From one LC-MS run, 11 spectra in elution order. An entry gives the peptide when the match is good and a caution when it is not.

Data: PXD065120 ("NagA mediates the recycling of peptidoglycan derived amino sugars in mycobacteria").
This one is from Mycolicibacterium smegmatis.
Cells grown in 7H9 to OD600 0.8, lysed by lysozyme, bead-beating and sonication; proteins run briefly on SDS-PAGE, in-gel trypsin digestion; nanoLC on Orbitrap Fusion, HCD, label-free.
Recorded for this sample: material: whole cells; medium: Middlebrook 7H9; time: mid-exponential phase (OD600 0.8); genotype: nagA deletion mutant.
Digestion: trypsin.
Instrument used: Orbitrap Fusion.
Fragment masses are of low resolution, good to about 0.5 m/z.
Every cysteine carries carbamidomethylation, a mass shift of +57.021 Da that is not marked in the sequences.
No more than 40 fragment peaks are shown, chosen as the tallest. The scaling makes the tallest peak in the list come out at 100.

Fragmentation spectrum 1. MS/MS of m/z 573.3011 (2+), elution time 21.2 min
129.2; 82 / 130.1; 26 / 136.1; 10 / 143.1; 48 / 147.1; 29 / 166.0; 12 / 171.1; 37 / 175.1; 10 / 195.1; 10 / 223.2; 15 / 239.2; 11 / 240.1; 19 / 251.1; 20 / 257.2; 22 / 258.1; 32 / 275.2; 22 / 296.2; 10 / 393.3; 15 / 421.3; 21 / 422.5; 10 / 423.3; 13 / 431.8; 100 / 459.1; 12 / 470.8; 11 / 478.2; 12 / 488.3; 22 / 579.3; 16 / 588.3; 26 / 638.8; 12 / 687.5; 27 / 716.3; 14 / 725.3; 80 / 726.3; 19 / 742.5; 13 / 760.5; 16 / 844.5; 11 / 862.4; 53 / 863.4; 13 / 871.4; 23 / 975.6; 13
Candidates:
1. AVIHGTYEQK (confident)
Assignments:
ion	m/z
y1-H2O	129.2
imm(Y)	136.1
a2	143.1
y1	147.1
b2	171.1
y2-H2O	257.2
y2-NH3	258.1
y2	275.2
a4	393.3
b4	421.3
y7^2+	431.8
b5	478.2
y8^2+	488.3
b6	579.3
y6	725.3
y6 iso1	726.3
b7	742.5
y7	862.4
y7 iso1	863.4
b8	871.4
y8	975.6

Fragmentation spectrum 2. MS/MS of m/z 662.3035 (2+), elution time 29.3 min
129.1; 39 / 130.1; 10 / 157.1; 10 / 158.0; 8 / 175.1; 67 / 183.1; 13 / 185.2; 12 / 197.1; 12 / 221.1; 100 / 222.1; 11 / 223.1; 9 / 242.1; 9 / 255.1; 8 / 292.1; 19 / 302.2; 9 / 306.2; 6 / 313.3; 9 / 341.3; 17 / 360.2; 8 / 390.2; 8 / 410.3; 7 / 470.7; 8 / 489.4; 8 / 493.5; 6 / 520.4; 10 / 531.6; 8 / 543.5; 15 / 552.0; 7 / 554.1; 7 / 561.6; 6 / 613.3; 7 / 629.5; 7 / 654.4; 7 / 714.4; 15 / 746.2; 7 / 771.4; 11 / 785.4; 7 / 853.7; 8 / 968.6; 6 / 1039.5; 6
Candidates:
1. GGGFSLESPEGMR (possible)
Assignments:
ion	m/z
y1-H2O	157.1
y1	175.1
b4-NH3	302.2
y2	306.2

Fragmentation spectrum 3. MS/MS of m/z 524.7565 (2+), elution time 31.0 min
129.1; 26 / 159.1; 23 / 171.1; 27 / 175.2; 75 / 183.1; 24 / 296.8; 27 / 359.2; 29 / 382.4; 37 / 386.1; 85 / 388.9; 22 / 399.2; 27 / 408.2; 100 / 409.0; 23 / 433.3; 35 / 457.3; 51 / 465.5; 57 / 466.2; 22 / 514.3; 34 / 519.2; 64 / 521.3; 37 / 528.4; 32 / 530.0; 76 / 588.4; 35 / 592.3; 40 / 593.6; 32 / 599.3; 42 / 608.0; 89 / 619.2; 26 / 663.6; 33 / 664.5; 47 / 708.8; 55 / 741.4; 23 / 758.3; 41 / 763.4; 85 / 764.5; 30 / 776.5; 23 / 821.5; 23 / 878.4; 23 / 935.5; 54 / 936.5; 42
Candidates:
1. LGGSDWANTK (probable)
Assignments:
ion	m/z
y1-H2O	129.1
imm(W)	159.1
b2	171.1
y4	433.3
y5	619.2
y7	821.5
y8	878.4
y9	935.5

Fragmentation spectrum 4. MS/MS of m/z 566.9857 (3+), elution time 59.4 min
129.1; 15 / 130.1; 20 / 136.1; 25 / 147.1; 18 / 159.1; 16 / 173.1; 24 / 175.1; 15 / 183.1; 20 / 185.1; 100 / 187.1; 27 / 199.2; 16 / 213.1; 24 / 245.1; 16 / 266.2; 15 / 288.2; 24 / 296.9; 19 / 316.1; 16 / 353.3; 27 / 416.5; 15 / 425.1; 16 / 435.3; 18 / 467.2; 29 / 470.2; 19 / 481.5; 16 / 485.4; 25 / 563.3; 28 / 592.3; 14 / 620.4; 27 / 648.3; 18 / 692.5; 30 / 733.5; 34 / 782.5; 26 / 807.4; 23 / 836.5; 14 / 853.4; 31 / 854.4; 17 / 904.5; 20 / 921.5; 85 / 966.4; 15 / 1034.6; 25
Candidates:
1. KHQLLLLADEIYDK (confident)
Assignments:
ion	m/z
y1-H2O	129.1
y1-NH3	130.1
imm(Y)	136.1
y1	147.1
y3^2+	213.1
y2-NH3	245.1
b2	266.2
y3	425.1
b5	620.4
b6	733.5
y6	782.5
y7	853.4
y7 iso1	854.4
y8	966.4

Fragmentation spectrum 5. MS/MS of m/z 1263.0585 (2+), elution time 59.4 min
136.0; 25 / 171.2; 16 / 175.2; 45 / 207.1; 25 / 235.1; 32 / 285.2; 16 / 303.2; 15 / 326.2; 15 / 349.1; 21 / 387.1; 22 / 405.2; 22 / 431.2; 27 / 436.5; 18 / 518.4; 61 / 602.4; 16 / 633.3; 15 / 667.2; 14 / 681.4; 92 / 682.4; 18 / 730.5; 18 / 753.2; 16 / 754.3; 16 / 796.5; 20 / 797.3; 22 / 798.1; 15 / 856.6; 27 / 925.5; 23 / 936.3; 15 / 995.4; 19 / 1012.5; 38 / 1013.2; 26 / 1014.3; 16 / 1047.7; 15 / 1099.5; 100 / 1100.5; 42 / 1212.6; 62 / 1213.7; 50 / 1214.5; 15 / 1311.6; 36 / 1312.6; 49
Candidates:
1. AYTSM(+15.99)NSSNLEVLSSEDYSGAQR (confident)
Assignments:
ion	m/z
imm(Y)	136.0
y1	175.2
a2	207.1
b2	235.1
y2-H2O	285.2
y2	303.2
b4-H2O	405.2
y4	431.2
y5	518.4
b6-NH3	667.2
y6	681.4
y6 iso1	682.4
b7-H2O	753.2
b7-NH3	754.3
y7	796.5
y8	925.5
y9-NH3	995.4
y9	1012.5
y10	1099.5
y10 iso1	1100.5
y11	1212.6
y11 iso1	1213.7
y12	1311.6

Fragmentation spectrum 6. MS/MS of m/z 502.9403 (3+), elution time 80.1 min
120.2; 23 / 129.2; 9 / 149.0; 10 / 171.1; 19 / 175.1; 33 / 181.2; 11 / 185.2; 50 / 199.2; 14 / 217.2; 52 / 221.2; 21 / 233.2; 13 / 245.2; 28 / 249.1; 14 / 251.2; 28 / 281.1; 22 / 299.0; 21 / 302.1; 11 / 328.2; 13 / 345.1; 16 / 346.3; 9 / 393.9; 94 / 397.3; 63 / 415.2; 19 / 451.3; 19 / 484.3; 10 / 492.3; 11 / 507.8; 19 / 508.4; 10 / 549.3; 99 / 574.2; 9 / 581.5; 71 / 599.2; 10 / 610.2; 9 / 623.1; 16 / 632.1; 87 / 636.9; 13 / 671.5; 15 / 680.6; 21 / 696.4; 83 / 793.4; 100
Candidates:
1. FPTFLDGIDAVRR (confident)
Assignments:
ion	m/z
y1	175.1
a2	217.2
b2	245.2
y4^2+	251.2
b3-H2O	328.2
y7^2+	393.9
y8^2+	451.3
y4-NH3	484.3
y9^2+	507.8
y10^2+	581.5
y11^2+	632.1
y12-H2O^2+	671.5
y12^2+	680.6

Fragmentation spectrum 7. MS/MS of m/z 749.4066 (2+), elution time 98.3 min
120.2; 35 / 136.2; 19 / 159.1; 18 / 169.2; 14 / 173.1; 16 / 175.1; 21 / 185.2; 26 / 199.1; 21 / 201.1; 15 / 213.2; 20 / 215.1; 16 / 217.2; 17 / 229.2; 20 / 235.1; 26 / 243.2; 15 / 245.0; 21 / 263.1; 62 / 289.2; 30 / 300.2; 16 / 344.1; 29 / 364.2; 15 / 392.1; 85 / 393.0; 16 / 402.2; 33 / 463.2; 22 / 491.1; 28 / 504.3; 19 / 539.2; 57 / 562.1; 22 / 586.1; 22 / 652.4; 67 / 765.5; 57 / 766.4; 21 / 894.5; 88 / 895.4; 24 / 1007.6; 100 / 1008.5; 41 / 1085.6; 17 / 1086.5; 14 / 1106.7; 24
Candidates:
1. FDEVLELLHLGGR (confident)
Assignments:
ion	m/z
y1	175.1
y2-NH3	215.1
a2	235.1
b2-H2O	245.0
b2	263.1
y3	289.2
a3	364.2
b3	392.1
b3 iso1	393.0
y4	402.2
a4	463.2
b4	491.1
y9^2+	504.3
y5	539.2
y6	652.4
y7	765.5
y7 iso1	766.4
y8	894.5
y8 iso1	895.4
y9	1007.6
y9 iso1	1008.5
y10	1106.7

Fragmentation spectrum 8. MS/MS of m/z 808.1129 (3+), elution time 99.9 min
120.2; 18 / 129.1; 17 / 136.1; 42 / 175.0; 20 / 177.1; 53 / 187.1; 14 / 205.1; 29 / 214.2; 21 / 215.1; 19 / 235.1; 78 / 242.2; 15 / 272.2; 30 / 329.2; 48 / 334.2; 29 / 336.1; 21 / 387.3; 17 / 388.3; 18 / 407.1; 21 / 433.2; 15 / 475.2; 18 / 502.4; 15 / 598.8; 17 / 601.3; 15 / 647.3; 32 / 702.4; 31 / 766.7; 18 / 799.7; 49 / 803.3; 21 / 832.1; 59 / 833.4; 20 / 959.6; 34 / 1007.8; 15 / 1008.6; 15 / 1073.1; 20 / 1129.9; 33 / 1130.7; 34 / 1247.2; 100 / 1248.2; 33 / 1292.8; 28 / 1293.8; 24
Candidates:
1. VDGYLNVLQQPHVGTVFLIPGR (probable)
Assignments:
ion	m/z
imm(F)	120.2
imm(Y)	136.1
y1	175.0
a2	187.1
y2-H2O	214.2
b3	272.2
y3	329.2
a4	407.1
y11^2+	598.8
y12^2+	647.3
y6	702.4
y9	959.6
b10	1130.7
y12	1292.8
y12 iso1	1293.8

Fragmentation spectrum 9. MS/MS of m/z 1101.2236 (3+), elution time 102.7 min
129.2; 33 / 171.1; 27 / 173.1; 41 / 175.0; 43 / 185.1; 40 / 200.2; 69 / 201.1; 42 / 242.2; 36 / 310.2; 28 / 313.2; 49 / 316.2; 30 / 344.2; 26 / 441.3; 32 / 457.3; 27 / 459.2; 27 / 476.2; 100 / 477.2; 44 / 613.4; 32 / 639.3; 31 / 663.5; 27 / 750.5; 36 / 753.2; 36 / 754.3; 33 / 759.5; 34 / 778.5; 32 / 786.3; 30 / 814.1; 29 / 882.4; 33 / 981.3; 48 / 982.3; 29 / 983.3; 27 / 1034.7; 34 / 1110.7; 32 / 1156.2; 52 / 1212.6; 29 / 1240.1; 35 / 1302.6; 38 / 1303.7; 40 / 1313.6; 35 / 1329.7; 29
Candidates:
1. AQLKPLVFEGTQFGGALMTTTEVENYPGFR (probable)
Assignments:
ion	m/z
y1	175.0
b2	200.2
b3	313.2
b4	441.3
y4-NH3	459.2
y4	476.2
y4 iso1	477.2
y5	639.3
b7	750.5
y6	753.2
b15-H2O^2+	778.5
b16-H2O^2+	814.1
y7	882.4
y8	981.3
y8 iso1	982.3

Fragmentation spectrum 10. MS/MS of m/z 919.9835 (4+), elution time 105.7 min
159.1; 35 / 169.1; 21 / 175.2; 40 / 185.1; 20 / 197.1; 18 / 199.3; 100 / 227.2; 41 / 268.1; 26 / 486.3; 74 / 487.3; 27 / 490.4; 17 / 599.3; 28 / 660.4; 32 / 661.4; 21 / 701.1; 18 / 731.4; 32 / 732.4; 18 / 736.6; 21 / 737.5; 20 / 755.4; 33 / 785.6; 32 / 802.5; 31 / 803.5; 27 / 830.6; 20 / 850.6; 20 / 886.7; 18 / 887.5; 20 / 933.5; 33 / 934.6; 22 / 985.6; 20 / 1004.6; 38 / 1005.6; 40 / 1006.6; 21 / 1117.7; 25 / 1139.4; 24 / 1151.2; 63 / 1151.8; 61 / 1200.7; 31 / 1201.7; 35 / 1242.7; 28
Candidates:
1. IITTAVEHHAVLDAVEWLVAHEGAEVTWLPVDR (probable)
Assignments:
ion	m/z
imm(W)	159.1
y1	175.2
a2	199.3
b2	227.2
y4	486.3
y4 iso1	487.3
y5	599.3
y17^3+	660.4
b13^2+	701.1
b14^2+	736.6
y6	785.6
b16^2+	850.6
y7	886.7
y16-H2O^2+	887.5
y8	985.6
y20^2+	1139.4
y31^3+	1151.2
y11	1242.7

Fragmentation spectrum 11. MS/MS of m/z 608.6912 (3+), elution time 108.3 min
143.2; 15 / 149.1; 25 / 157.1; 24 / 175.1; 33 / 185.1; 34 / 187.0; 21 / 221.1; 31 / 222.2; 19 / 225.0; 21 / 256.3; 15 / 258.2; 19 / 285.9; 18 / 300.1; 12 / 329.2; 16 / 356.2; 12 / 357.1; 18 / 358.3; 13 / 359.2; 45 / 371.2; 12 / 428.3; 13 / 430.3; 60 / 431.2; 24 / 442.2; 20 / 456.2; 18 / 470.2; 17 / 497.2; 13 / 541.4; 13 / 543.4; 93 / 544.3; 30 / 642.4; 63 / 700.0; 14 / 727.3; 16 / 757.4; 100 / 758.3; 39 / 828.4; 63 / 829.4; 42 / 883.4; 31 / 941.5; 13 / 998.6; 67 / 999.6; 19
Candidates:
1. IAGEVVSAVGLADVLAALR (confident)
Assignments:
ion	m/z
a2 or y1-H2O	157.1
y1	175.1
b2	185.1
y3	359.2
b4	371.2
y4	430.3
y4 iso1	431.2
b10^2+ or a5	442.2
b5	470.2
a6	541.4
y5	543.4
y5 iso1	544.3
y6	642.4
b8 or y15^2+	727.3
y7	757.4
y7 iso1	758.3
y8	828.4
y8 iso1	829.4
b10	883.4
y9	941.5
y10	998.6
y10 iso1	999.6